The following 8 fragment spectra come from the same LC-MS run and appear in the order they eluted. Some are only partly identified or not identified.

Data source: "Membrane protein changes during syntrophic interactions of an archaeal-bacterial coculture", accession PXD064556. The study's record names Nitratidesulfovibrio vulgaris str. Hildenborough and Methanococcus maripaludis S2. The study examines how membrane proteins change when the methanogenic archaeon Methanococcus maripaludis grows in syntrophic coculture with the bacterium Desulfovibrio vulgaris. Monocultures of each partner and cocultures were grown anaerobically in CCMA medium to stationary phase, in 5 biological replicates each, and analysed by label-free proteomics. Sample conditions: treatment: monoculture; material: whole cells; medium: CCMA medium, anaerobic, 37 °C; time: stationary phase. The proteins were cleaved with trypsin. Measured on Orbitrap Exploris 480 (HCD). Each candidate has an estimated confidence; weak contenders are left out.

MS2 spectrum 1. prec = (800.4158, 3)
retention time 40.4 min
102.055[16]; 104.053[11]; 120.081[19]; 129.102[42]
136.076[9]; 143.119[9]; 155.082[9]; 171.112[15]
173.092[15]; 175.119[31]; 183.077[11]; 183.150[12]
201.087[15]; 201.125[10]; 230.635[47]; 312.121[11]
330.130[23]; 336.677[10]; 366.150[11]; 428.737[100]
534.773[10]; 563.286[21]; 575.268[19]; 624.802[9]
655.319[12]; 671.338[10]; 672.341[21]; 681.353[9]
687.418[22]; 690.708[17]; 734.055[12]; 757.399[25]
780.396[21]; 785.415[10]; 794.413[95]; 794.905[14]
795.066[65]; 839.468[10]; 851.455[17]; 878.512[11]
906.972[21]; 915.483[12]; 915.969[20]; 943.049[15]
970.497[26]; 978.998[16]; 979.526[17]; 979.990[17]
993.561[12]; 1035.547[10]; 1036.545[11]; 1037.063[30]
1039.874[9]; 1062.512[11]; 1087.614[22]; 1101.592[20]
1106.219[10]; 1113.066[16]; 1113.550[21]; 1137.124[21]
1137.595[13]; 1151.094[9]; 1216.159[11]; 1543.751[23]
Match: EAELQEIVQLVGPDALPDRER and a sodium ion in place of a proton (+21.982 Da), position not fixed by the fragments - very likely
Fragment assignments:
102.055[16] (a1); 104.053[11] (?); 120.081[19] (?); 129.102[42] (?)
136.076[9] (?); 143.119[9] (?); 155.082[9] (GP internal); 171.112[15] (?)
173.092[15] (a2); 175.119[31] (y1); 183.077[11] (b2-H2O); 183.150[12] (?)
201.087[15] (b2); 201.125[10] (?); 230.635[47] (y3++); 312.121[11] (b3-H2O)
330.130[23] (b3); 336.677[10] (y5++); 366.150[11] (?); 428.737[100] (y7++)
534.773[10] (y9++); 563.286[21] (y10++); 575.268[19] (?); 624.802[9] (?)
655.319[12] (y5-NH3); 671.338[10] (?); 672.341[21] (y5); 681.353[9] (?)
687.418[22] (?); 690.708[17] (y18+++); 734.055[12] (?); 757.399[25] (y20+++)
780.396[21] (?); 785.415[10] (y6); 794.413[95] (p-H2O+++); 794.905[14] (?)
795.066[65] (?); 839.468[10] (y15++); 851.455[17] (?); 878.512[11] (?)
906.972[21] (?); 915.483[12] (?); 915.969[20] (?); 943.049[15] (?)
970.497[26] (y17-NH3++); 978.998[16] (y17++); 979.526[17] (?); 979.990[17] (?)
993.561[12] (?); 1035.547[10] (y18++); 1036.545[11] (?); 1037.063[30] (?)
1039.874[9] (?); 1062.512[11] (b9); 1087.614[22] (?); 1101.592[20] (?)
1106.219[10] (?); 1113.066[16] (b20++); 1113.550[21] (?); 1137.124[21] (?)
1137.595[13] (?); 1151.094[9] (?); 1216.159[11] (?); 1543.751[23] (b14)

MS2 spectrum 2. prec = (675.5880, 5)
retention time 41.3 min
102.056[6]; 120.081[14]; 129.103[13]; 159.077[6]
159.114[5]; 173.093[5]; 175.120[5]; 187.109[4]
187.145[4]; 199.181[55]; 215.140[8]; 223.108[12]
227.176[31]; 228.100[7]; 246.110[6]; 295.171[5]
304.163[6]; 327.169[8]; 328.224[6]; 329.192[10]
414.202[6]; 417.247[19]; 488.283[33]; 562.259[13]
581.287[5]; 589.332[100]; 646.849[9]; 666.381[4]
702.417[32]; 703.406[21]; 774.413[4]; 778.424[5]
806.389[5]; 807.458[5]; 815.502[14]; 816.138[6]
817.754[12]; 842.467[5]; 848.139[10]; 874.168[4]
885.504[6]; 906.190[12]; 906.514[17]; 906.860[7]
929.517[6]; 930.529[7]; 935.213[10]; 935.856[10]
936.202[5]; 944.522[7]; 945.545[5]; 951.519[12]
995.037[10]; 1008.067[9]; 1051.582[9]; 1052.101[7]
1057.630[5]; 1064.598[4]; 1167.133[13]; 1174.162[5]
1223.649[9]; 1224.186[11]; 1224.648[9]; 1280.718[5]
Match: ILTGSVSPSSIIHKN(deam)PIDKTVELELIVALER isolated at M+1 - likely; or ILTGSVSPSSIIHKNPIDKTVELELIVALER isolated at M+2 - long shot
A deamidated peptide is hard to tell from a heavier isotope of the unmodified one.
Fragment assignments (top candidate):
102.056[6] (imm. E); 120.081[14] (?); 129.103[13] (?); 159.077[6] (?)
159.114[5] (?); 173.093[5] (?); 175.120[5] (y1); 187.109[4] (?)
187.145[4] (?); 199.181[55] (a2); 215.140[8] (?); 223.108[12] (?)
227.176[31] (b2); 228.100[7] (TGS-H2O internal); 246.110[6] (TGS internal); 295.171[5] (?)
304.163[6] (y2); 327.169[8] (?); 328.224[6] (b3); 329.192[10] (?)
414.202[6] (?); 417.247[19] (y3); 488.283[33] (y4); 562.259[13] (?)
581.287[5] (?); 589.332[100] (?); 646.849[9] (?); 666.381[4] (?)
702.417[32] (?); 703.406[21] (?); 774.413[4] (?); 778.424[5] (?)
806.389[5] (?); 807.458[5] (?); 815.502[14] (?); 816.138[6] (?)
817.754[12] (?); 842.467[5] (b9); 848.139[10] (?); 874.168[4] (?)
885.504[6] (?); 906.190[12] (?); 906.514[17] (?); 906.860[7] (?)
929.517[6] (b26+++); 930.529[7] (?); 935.213[10] (?); 935.856[10] (?)
936.202[5] (?); 944.522[7] (?); 945.545[5] (?); 951.519[12] (?)
995.037[10] (?); 1008.067[9] (?); 1051.582[9] (?); 1052.101[7] (?)
1057.630[5] (?); 1064.598[4] (?); 1167.133[13] (?); 1174.162[5] (?)
1223.649[9] (?); 1224.186[11] (?); 1224.648[9] (?); 1280.718[5] (b24++)

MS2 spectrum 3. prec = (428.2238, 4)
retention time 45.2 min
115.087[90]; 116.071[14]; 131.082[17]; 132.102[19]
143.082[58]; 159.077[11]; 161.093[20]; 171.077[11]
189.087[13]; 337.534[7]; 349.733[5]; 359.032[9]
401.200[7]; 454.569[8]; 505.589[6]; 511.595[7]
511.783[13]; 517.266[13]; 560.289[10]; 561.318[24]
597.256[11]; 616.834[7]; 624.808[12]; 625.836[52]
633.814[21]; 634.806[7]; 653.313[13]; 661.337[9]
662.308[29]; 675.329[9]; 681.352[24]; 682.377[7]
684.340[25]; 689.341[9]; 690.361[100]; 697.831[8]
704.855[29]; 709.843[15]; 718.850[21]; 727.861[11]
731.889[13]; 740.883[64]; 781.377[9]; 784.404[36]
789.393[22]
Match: AASTEEVKLALDAAGLL and a calcium ion in place of two protons (+37.947 Da), position not fixed by the fragments - very likely
Fragment assignments:
115.087[90] (a2); 116.071[14] (?); 131.082[17] (AS-CO internal); 132.102[19] (y1)
143.082[58] (b2); 159.077[11] (AS internal); 161.093[20] (ST-CO internal); 171.077[11] (ST-H2O internal)
189.087[13] (ST internal); 337.534[7] (?); 349.733[5] (?); 359.032[9] (?)
401.200[7] (?); 454.569[8] (?); 505.589[6] (?); 511.595[7] (?)
511.783[13] (y10++); 517.266[13] (?); 560.289[10] (?); 561.318[24] (y11++)
597.256[11] (y6); 616.834[7] (y12-H2O++); 624.808[12] (?); 625.836[52] (y12++)
633.814[21] (?); 634.806[7] (?); 653.313[13] (?); 661.337[9] (?)
662.308[29] (?); 675.329[9] (?); 681.352[24] (y13-H2O++); 682.377[7] (?)
684.340[25] (?); 689.341[9] (?); 690.361[100] (y13++); 697.831[8] (?)
704.855[29] (?); 709.843[15] (?); 718.850[21] (?); 727.861[11] (?)
731.889[13] (?); 740.883[64] (y14++); 781.377[9] (y8); 784.404[36] (y15++)
789.393[22] (?)

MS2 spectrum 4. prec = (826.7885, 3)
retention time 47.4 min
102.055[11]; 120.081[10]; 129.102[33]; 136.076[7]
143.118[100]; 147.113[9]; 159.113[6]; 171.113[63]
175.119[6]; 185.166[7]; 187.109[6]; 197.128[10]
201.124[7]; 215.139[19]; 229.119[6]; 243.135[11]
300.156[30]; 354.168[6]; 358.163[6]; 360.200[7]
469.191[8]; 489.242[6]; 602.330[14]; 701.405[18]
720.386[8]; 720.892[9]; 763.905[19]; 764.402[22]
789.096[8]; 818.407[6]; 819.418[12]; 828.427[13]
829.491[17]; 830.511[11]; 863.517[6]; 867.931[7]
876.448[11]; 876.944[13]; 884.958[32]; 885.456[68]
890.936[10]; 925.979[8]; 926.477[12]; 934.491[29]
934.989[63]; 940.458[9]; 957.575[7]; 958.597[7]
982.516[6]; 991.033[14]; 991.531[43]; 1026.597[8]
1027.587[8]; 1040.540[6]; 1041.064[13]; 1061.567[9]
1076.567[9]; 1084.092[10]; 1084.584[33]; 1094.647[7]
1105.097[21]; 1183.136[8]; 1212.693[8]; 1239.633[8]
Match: LGVSN(deam)DFEKYLGKYTLLELFK - long shot; or LGVSNDFEKYLGKYTLLELFK isolated at M+1 - long shot
A deamidated peptide is hard to tell from a heavier isotope of the unmodified one.
Fragment assignments (top candidate):
102.055[11] (imm. E); 120.081[10] (imm. F); 129.102[33] (y1-H2O); 136.076[7] (imm. Y)
143.118[100] (a2); 147.113[9] (y1); 159.113[6] (?); 171.113[63] (b2)
175.119[6] (?); 185.166[7] (?); 187.109[6] (?); 197.128[10] (?)
201.124[7] (?); 215.139[19] (?); 229.119[6] (?); 243.135[11] (?)
300.156[30] (?); 354.168[6] (?); 358.163[6] (?); 360.200[7] (?)
469.191[8] (?); 489.242[6] (?); 602.330[14] (?); 701.405[18] (?)
720.386[8] (?); 720.892[9] (?); 763.905[19] (?); 764.402[22] (?)
789.096[8] (?); 818.407[6] (?); 819.418[12] (?); 828.427[13] (?)
829.491[17] (?); 830.511[11] (?); 863.517[6] (y7); 867.931[7] (?)
876.448[11] (?); 876.944[13] (?); 884.958[32] (?); 885.456[68] (?)
890.936[10] (?); 925.979[8] (?); 926.477[12] (?); 934.491[29] (?)
934.989[63] (?); 940.458[9] (?); 957.575[7] (?); 958.597[7] (?)
982.516[6] (?); 991.033[14] (?); 991.531[43] (?); 1026.597[8] (y8)
1027.587[8] (?); 1040.540[6] (?); 1041.064[13] (?); 1061.567[9] (y17++)
1076.567[9] (?); 1084.092[10] (b19-H2O++); 1084.584[33] (b19-NH3++); 1094.647[7] (?)
1105.097[21] (y18++); 1183.136[8] (y20++); 1212.693[8] (?); 1239.633[8] (?)

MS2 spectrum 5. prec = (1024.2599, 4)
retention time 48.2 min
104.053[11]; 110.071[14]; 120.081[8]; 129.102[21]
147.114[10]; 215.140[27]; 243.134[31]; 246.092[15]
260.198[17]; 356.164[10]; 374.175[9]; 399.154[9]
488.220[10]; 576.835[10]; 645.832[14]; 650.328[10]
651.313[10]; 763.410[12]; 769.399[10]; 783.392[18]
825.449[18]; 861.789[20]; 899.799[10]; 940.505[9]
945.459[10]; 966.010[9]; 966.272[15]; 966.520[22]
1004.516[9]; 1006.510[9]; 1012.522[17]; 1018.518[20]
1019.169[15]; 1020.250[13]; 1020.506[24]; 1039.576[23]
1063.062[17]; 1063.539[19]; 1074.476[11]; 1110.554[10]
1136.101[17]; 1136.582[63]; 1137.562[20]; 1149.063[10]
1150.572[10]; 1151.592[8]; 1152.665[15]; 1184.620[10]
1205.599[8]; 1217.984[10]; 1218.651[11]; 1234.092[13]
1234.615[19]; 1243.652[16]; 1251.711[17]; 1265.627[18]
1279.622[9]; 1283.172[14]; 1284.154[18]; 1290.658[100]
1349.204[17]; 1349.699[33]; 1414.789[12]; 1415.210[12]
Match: GFDENNNPIKISVHPTLM(ox)ISALGVIDNIEHTNSMDLK isolated at M+1 - long shot; or GFDENN(deam)NPIKISVHPTLM(ox)ISALGVIDNIEHTNSMDLK - long shot; or GFDEN(deam)NNPIKISVHPTLM(ox)ISALGVIDNIEHTNSMDLK - long shot; or GFDENNN(deam)PIKISVHPTLM(ox)ISALGVIDNIEHTNSMDLK - long shot
A deamidated peptide is hard to tell from a heavier isotope of the unmodified one.
Fragment assignments (top candidate):
104.053[11] (imm. M); 110.071[14] (imm. H); 120.081[8] (imm. F); 129.102[21] (y1-H2O)
147.114[10] (y1); 215.140[27] (?); 243.134[31] (?); 246.092[15] (?)
260.198[17] (y2); 356.164[10] (?); 374.175[9] (?); 399.154[9] (?)
488.220[10] (?); 576.835[10] (?); 645.832[14] (?); 650.328[10] (?)
651.313[10] (y11++); 763.410[12] (?); 769.399[10] (?); 783.392[18] (b14++)
825.449[18] (?); 861.789[20] (?); 899.799[10] (?); 940.505[9] (?)
945.459[10] (y8); 966.010[9] (?); 966.272[15] (?); 966.520[22] (?)
1004.516[9] (?); 1006.510[9] (?); 1012.522[17] (?); 1018.518[20] (?)
1019.169[15] (?); 1020.250[13] (?); 1020.506[24] (?); 1039.576[23] (?)
1063.062[17] (?); 1063.539[19] (?); 1074.476[11] (?); 1110.554[10] (?)
1136.101[17] (?); 1136.582[63] (?); 1137.562[20] (?); 1149.063[10] (?)
1150.572[10] (?); 1151.592[8] (?); 1152.665[15] (?); 1184.620[10] (?)
1205.599[8] (?); 1217.984[10] (?); 1218.651[11] (?); 1234.092[13] (?)
1234.615[19] (?); 1243.652[16] (?); 1251.711[17] (?); 1265.627[18] (?)
1279.622[9] (?); 1283.172[14] (?); 1284.154[18] (?); 1290.658[100] (?)
1349.204[17] (?); 1349.699[33] (?); 1414.789[12] (?); 1415.210[12] (?)

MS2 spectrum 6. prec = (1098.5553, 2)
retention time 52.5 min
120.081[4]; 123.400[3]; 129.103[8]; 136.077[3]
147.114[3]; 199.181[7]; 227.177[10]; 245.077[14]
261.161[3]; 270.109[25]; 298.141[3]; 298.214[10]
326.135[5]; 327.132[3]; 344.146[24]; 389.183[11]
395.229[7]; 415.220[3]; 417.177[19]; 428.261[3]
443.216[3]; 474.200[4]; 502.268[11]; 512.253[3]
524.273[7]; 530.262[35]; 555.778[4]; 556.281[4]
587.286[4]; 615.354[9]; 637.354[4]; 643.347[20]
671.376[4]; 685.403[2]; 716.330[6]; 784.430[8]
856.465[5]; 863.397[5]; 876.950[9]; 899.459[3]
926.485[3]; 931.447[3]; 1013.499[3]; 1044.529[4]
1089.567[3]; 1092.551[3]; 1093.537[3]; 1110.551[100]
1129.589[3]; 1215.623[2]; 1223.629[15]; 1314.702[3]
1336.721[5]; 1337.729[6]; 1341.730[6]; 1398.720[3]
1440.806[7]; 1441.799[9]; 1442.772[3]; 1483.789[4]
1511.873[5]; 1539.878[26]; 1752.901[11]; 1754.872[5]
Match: EDVVPGDFLIPNDFLEFTK isolated at M+1 - near certain
Bond coverage: 14 of 18
Fragment assignments:
120.081[4] (imm. F); 123.400[3] (?); 129.103[8] (y1-H2O); 136.077[3] (?)
147.114[3] (y1); 199.181[7] (LI-CO internal); 227.177[10] (LI internal); 245.077[14] (b2)
261.161[3] (FL internal); 270.109[25] (PGD internal); 298.141[3] (?); 298.214[10] (?)
326.135[5] (b3-H2O); 327.132[3] (PND internal); 344.146[24] (b3); 389.183[11] (?)
395.229[7] (y3); 415.220[3] (a4); 417.177[19] (PGDF internal); 428.261[3] (?)
443.216[3] (b4); 474.200[4] (PNDF internal); 502.268[11] (?); 512.253[3] (?)
524.273[7] (y4); 530.262[35] (PGDFL internal); 555.778[4] (y9++); 556.281[4] (y9++ isotope)
587.286[4] (PNDFL internal); 615.354[9] (?); 637.354[4] (y5); 643.347[20] (PGDFLI internal)
671.376[4] (?); 685.403[2] (?); 716.330[6] (PNDFLE internal); 784.430[8] (y6)
856.465[5] (?); 863.397[5] (?); 876.950[9] (y15++); 899.459[3] (y7)
926.485[3] (y16++); 931.447[3] (?); 1013.499[3] (y8); 1044.529[4] (?)
1089.567[3] (?); 1092.551[3] (y9-H2O); 1093.537[3] (?); 1110.551[100] (y9)
1129.589[3] (?); 1215.623[2] (?); 1223.629[15] (y10); 1314.702[3] (?)
1336.721[5] (y11); 1337.729[6] (y11 isotope); 1341.730[6] (?); 1398.720[3] (?)
1440.806[7] (?); 1441.799[9] (?); 1442.772[3] (?); 1483.789[4] (y12)
1511.873[5] (?); 1539.878[26] (?); 1752.901[11] (y15); 1754.872[5] (?)

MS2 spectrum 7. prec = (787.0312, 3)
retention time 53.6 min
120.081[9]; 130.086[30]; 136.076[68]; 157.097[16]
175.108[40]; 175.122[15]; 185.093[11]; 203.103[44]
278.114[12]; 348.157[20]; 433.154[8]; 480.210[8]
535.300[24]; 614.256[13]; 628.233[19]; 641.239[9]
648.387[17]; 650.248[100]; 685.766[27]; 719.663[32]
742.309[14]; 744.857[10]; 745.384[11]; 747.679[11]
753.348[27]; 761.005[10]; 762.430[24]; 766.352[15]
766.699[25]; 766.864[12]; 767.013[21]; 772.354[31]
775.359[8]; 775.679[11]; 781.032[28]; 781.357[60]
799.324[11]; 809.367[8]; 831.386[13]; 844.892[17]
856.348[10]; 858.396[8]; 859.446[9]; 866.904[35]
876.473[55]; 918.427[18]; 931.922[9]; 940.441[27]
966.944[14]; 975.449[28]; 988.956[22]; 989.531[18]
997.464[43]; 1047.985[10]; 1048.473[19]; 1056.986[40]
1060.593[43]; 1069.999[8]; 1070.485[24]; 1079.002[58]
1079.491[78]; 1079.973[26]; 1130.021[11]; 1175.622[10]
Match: TTYNFAEATFDALNNLNFVR with a calcium ion in place of two protons (+37.947 Da) (unlocalised) - very likely
Fragment assignments:
120.081[9] (imm. F); 130.086[30] (?); 136.076[68] (imm. Y); 157.097[16] (?)
175.108[40] (a2); 175.122[15] (y1); 185.093[11] (b2-H2O); 203.103[44] (b2)
278.114[12] (YN internal); 348.157[20] (b3-H2O); 433.154[8] (?); 480.210[8] (b4)
535.300[24] (y4); 614.256[13] (?); 628.233[19] (?); 641.239[9] (?)
648.387[17] (y5); 650.248[100] (?); 685.766[27] (?); 719.663[32] (y18+++)
742.309[14] (?); 744.857[10] (?); 745.384[11] (?); 747.679[11] (?)
753.348[27] (y19+++); 761.005[10] (?); 762.430[24] (y6); 766.352[15] (?)
766.699[25] (?); 766.864[12] (?); 767.013[21] (?); 772.354[31] (?)
775.359[8] (?); 775.679[11] (?); 781.032[28] (p-H2O+++); 781.357[60] (p-NH3+++)
799.324[11] (?); 809.367[8] (?); 831.386[13] (y14++); 844.892[17] (?)
856.348[10] (?); 858.396[8] (y15-NH3++); 859.446[9] (y7-NH3); 866.904[35] (y15++)
876.473[55] (y7); 918.427[18] (?); 931.922[9] (y16-NH3++); 940.441[27] (y16++)
966.944[14] (?); 975.449[28] (?); 988.956[22] (y17-NH3++); 989.531[18] (?)
997.464[43] (y17++); 1047.985[10] (?); 1048.473[19] (?); 1056.986[40] (?)
1060.593[43] (y9); 1069.999[8] (y18-H2O++); 1070.485[24] (y18-NH3++); 1079.002[58] (y18++)
1079.491[78] (?); 1079.973[26] (?); 1130.021[11] (?); 1175.622[10] (y10)

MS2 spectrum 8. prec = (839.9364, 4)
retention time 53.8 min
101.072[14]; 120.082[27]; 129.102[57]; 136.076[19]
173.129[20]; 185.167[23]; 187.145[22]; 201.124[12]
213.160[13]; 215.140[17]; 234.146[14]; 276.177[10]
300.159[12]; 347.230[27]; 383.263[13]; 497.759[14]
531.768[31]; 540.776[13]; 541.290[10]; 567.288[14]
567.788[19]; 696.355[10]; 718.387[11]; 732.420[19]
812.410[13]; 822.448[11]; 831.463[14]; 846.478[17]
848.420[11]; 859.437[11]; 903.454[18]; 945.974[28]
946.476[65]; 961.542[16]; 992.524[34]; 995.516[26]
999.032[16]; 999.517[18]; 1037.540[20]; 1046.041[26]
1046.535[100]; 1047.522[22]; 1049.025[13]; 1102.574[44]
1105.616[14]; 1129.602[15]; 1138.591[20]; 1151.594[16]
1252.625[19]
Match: KFLTELNM(ox)SAITVSSIDHVEYELEEILSK isolated at M+2 - very likely
Bond coverage: 11 of 28
Fragment assignments:
101.072[14] (?); 120.082[27] (imm. F); 129.102[57] (y1-H2O); 136.076[19] (imm. Y)
173.129[20] (?); 185.167[23] (?); 187.145[22] (?); 201.124[12] (?)
213.160[13] (?); 215.140[17] (?); 234.146[14] (y2); 276.177[10] (?)
300.159[12] (?); 347.230[27] (y3); 383.263[13] (?); 497.759[14] (?)
531.768[31] (b9-H2O++); 540.776[13] (b9++); 541.290[10] (?); 567.288[14] (b10-H2O++)
567.788[19] (b10-NH3++); 696.355[10] (?); 718.387[11] (y6); 732.420[19] (b6)
812.410[13] (?); 822.448[11] (?); 831.463[14] (?); 846.478[17] (b7)
848.420[11] (?); 859.437[11] (?); 903.454[18] (?); 945.974[28] (y16++)
946.476[65] (y16++ isotope); 961.542[16] (?); 992.524[34] (?); 995.516[26] (y17++)
999.032[16] (?); 999.517[18] (?); 1037.540[20] (?); 1046.041[26] (y18++)
1046.535[100] (y18++ isotope); 1047.522[22] (?); 1049.025[13] (?); 1102.574[44] (y19++)
1105.616[14] (?); 1129.602[15] (?); 1138.591[20] (?); 1151.594[16] (b10)
1252.625[19] (y10)